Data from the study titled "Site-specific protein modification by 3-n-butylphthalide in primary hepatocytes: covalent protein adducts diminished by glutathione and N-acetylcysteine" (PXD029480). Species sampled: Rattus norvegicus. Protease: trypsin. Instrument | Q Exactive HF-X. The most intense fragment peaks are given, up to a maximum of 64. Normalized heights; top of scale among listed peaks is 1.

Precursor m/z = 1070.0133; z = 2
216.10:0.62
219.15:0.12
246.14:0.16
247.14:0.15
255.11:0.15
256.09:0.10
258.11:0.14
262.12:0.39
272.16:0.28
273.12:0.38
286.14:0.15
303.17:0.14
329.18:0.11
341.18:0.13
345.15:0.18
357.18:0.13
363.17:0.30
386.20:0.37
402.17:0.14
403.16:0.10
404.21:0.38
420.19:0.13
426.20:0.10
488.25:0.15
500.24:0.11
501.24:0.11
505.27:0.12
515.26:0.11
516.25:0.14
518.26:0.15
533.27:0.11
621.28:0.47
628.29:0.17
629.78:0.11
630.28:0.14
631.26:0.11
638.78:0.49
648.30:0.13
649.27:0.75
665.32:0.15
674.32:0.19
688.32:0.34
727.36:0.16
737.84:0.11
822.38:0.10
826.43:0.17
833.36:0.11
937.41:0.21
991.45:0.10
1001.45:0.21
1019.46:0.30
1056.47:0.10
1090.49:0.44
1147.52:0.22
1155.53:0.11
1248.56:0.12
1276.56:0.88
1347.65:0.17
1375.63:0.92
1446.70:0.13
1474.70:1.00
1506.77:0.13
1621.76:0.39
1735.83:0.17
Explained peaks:
mz,ion
246.14,y3 +LGG
303.17,y4 +G
404.21,y5 +T
518.26,y6 +N
665.32,y7 +F
649.27,b6
833.36,b8 +PS
1019.46,b10 +SV
1090.49,b11 +A
1147.52,b12 +G
1276.56,b13 +E
638.78,b13²⁺
1375.63,b14 +V
688.32,b14²⁺
1474.70,b15 +V
737.84,b15²⁺
1621.76,b16 +F
1735.83,b17 +N
386.20,y5-H2O
500.24,y6-H2O
501.24,y6-NH3
648.30,y7-NH3
631.26,b6-H2O
1001.45,b10-H2O
629.78,b13-H2O²⁺
621.28,a6
1248.56,a13
1446.70,a15
216.10,int NT
255.11,int NTG-H2O
258.11,int AGE
262.12,int FN
272.16,int TGL
273.12,int NTG
286.14,int GEV
329.18,int TGLG
357.18,int VAGE
420.19,int FNTG
630.28,b13-H2O²⁺ iso1
Putative peptide: GYSFGHPSSVAGEVVFNTGLGG (high, 99%)
Mods: none | Calculated monoisotopic mass: 2138.0069 Da | Bond coverage: 12 of 21 | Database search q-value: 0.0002 | From protein: Carbamoyl-phosphate synthase [ammonia], mitochondrial (Cps1, P07756) | Protein positions: 58-79 | Species: Rattus norvegicus | Observed mass: 2138.012 Da